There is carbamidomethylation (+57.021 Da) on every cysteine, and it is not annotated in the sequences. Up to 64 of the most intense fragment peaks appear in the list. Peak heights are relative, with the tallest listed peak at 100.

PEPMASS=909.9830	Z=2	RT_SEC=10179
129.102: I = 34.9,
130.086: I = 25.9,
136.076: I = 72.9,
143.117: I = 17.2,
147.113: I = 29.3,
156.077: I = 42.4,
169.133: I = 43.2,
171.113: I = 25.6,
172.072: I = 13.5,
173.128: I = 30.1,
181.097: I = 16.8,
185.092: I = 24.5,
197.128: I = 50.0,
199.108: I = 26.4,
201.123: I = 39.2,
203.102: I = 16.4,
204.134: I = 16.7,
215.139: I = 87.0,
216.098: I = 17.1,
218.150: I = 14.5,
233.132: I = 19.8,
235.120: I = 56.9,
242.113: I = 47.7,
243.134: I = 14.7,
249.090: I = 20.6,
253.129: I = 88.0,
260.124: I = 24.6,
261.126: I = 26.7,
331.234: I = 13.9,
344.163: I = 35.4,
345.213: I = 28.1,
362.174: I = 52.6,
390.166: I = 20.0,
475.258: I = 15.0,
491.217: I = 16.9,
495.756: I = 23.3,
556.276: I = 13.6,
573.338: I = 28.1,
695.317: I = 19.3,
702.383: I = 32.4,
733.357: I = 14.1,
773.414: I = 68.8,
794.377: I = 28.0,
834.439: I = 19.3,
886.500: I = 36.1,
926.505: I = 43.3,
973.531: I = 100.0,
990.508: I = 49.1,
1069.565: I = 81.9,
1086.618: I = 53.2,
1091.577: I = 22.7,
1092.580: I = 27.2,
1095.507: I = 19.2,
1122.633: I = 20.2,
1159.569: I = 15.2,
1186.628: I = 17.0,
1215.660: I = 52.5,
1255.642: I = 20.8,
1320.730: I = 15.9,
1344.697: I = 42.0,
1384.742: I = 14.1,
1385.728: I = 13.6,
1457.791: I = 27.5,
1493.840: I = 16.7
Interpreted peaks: y1-H2O (129.102); y1-NH3 (130.086); y1 (147.113); b2-H2O (197.128); y2-NH3 (201.123); b2 (215.139); y2 (218.150); y3 (331.234); b3-H2O (344.163); b3 (362.174); b4 (475.258); TM(+15.99)LE internal (491.217); y5 (573.338); y6 (702.383); y7 (773.414); y8 (886.500); y9 (973.531); y10 (1086.618); y11 (1215.660); y12 (1344.697); y13 (1457.791)
Leading candidate: LTM(+15.99)LEELSLAENQLAK
Probability: 99%
PTMs: oxidation on M3 | Elemental formula: C78H135N19O28S | Calculated mass: 1817.9445 Da | Mass error: +3.8 ppm | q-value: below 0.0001 | Protein match: Mimecan (ogna, Q5BLC1) | Taxon: Danio rerio | Observed mass: 1817.951 Da | Order taken from the database: L1-T2, N12-Q13

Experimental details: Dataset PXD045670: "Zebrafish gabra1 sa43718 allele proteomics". The sample was taken from Danio rerio. Experimental condition: material: whole brain homogenate. The protein sample was treated with trypsin for digestion. Data were collected on Q Exactive.